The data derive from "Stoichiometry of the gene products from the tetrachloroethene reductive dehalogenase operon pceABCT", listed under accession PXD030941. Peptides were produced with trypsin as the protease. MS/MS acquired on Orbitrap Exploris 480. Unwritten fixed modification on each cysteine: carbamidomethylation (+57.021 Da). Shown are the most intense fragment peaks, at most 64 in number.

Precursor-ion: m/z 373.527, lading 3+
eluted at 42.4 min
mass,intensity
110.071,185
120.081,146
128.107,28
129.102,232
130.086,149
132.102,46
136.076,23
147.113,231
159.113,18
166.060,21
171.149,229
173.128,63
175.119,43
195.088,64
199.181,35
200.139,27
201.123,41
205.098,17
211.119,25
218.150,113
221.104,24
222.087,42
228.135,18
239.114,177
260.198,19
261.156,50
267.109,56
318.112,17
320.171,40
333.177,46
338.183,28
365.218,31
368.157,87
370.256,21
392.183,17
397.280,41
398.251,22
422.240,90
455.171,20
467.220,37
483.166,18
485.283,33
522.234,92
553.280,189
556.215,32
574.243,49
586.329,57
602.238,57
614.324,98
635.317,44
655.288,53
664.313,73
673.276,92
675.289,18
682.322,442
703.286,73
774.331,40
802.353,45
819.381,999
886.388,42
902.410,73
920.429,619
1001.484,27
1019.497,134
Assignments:
  147.113 y1 +K
  218.150 y2 +A
  365.218 y3 +F
  422.240 y4 +G
  553.280 y5 +M
  682.322 y6 +E
  819.381 y7 +H
  920.429 y8 +T
  1019.497 y9 +V
  129.102 y1-H2O
  130.086 y1-NH3
  200.139 y2-H2O
  201.123 y2-NH3
  664.313 y6-H2O
  802.353 y7-NH3
  902.410 y8-H2O
  1001.484 y9-H2O
  171.149 a2
  205.098 GF internal
  211.119 TH-CO internal
  221.104 TH-H2O internal
  239.114 TH internal
  267.109 HE internal
  318.112 EMG internal
  320.171 VTH-H2O internal
  338.183 VTH internal
  368.157 THE internal
  455.171 HEMG internal
  110.071 immonium H
  120.081 immonium F
Assignment: VVTHEMGFAK, near certain
PTMs: none | Share of listed intensity explained: 76% | Cleavages seen: 9 of 9 | Observed mass: 1117.559 Da | Peptide ends: one end was not made by the enzyme